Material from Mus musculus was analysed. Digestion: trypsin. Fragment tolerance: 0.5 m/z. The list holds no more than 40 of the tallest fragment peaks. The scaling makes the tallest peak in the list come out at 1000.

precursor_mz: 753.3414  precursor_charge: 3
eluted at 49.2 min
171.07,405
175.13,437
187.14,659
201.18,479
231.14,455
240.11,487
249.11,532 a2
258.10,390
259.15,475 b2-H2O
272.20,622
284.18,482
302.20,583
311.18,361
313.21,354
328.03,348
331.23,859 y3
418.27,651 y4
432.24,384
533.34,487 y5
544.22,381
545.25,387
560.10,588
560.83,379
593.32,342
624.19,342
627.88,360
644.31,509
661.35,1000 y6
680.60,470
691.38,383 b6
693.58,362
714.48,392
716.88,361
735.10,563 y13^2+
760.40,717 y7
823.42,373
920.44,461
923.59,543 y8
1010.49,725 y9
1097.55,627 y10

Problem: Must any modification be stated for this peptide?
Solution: None to report.

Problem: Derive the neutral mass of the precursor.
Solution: 2257.002 Da [(m/z − 1.00728) × 3].

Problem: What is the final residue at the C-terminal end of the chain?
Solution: Lysine, i.e. K.

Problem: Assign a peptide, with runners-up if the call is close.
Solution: EFGEDLVEQNSSYVQDSPSK, probability 0.99

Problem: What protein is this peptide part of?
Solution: mRNA cap guanine-N(7) methyltransferase (Rnmt, Q9D0L8), residues 48 to 67.

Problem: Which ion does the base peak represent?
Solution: m/z 661.35 is identified as y6, representing the last 6 residues (QDSPSK), charge 1+.

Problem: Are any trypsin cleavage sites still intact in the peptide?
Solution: Zero.